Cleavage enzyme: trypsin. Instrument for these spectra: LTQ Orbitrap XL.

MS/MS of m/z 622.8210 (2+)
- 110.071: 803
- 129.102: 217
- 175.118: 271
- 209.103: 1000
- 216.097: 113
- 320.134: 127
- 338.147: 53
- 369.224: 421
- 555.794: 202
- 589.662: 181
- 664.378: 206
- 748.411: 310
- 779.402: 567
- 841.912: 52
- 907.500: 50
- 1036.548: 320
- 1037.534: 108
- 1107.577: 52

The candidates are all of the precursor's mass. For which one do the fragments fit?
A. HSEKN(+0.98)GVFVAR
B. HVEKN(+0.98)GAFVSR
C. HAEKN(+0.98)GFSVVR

Which one? C, HAEKN(+0.98)GFSVVR. Matched b and y ions by option: 2 for A, 2 for B and 8 for C.

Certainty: 99%
Assigned peaks: immonium H 110.07, y1 175.12, b2 209.10, b3-H2O 320.13, b3 338.15, y6 664.38, y7 779.40, y8 907.50, y9 1036.55, y10 1107.58